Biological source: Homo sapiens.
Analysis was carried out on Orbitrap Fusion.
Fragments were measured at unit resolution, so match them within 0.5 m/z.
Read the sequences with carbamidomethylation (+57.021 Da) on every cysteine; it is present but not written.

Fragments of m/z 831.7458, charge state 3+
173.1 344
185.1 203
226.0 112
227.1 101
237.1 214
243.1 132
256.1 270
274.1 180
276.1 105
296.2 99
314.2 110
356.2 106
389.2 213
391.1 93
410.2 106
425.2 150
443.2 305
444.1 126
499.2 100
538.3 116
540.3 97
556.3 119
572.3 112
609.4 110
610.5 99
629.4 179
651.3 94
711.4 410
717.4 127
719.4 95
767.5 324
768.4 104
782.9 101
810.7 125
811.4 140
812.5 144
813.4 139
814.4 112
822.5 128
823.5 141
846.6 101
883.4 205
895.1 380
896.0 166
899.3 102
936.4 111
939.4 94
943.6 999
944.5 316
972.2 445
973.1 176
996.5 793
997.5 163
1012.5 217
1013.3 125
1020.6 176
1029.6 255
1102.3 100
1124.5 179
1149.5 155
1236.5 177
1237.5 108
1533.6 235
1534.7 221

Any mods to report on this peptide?
Yes. Modification entry: a heavy SILAC label on R24.

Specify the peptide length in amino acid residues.
24 amino acid residues.

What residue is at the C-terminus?
That is arginine (R).

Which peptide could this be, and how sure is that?
TATYNGPPASPSLSHEATPLSQTR[+10.0083] (prob. 99%)

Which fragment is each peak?
185.1 is y1, 711.4 is y6, 356.2 is y6^2+, 812.5 is y7, 883.4 is y8, 1012.5 is y9, 1149.5 is y10, 1236.5 is y11, 719.4 is y13^2+, 1533.6 is y14, 767.5 is y14^2+, 810.7 is y15^2+, 846.6 is y16^2+, 895.1 is y17^2+, 943.6 is y18^2+, 972.2 is y19^2+, 173.1 is b2, 274.1 is b3, 256.1 is b3-18, 629.4 is b13^2+ or y18^3+, 1013.3 is y9 isotope, 1237.5 is y11 isotope, 1534.7 is y14 isotope

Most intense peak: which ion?
m/z: 943.6 | Ion: y18^2+ | Description: the last 18 residues (PPASPSLSHEATPLSQTR), charge 2+

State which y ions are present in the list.
y1, y6, y7, y8, y9, y10, y11, y13, y14, y15, y16, y17, y18 and y19.